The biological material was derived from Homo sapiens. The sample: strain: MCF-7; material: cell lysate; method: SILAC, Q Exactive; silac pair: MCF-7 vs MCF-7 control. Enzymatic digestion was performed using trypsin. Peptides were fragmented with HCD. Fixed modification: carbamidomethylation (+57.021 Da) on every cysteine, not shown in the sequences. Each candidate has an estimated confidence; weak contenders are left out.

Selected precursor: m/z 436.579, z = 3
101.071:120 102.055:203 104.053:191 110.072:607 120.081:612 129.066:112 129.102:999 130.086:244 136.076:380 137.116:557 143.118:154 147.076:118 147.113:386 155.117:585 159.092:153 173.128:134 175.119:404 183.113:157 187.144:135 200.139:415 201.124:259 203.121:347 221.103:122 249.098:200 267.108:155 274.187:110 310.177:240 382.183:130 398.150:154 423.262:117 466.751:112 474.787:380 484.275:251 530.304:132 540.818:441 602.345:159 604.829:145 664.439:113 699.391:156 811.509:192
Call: VMEHFIKLYK
How sure: very high
Modifications: none
Matched intensity: 53%
From protein: Endoplasmic reticulum chaperone BiP (HSPA5, P11021)
Residues: 262-271
Observed mass: 1306.715 Da
Residues whose order the peaks leave open: M2-E3, I6-K7
Ions assigned:
102.055  E immonium
104.053  M immonium
110.072  H immonium
120.081  F immonium
129.102  y1-H2O
130.086  y1-NH3
136.076  Y immonium
147.076  y2-NH3^2
147.113  y1
203.121  a2
310.177  y2
398.150  internal MEH
423.262  y3
474.787  y7^2
530.304  y8-H2O^2
604.829  y9^2
664.439  y5
811.509  y6